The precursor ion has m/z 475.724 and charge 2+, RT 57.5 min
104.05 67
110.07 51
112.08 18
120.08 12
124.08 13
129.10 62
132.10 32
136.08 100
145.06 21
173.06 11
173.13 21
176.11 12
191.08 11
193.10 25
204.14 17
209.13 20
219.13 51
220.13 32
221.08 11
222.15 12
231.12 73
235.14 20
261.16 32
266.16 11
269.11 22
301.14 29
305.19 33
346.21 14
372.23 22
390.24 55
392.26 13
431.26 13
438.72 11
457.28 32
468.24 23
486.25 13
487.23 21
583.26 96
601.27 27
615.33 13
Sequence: DGYKHMSL
Confidence in the match: 0.99
Alternatives: none
Monoisotopic mass: 949.4328 Da
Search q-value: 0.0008
Protein match: Alpha-galactosidase A (GLA, P06280)
Protein positions: 182-189
Organism: Homo sapiens
Precursor neutral mass: 949.433 Da
Order taken from the database: D1-G2
Peaks accounted for: 104.05 = imm M; 110.07 = imm H; 132.10 = y1; 136.08 = imm Y; 145.06 = a2; 173.06 = b2; 219.13 = y2; 266.16 = KH internal; 269.11 = HM internal; 301.14 = b5^2+; 486.25 = GYKH internal; 487.23 = y4; 583.26 = b5-H2O; 601.27 = b5; 615.33 = y5

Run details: The biological source of the sample is Homo sapiens. The sample: material: peripheral blood mononuclear cells; clinical group: acute myeloid leukemia; extract: HLA-bound peptides (immunoprecipitation). Sample preparation did not include digestion with a protease. Fragment ions were generated by HCD.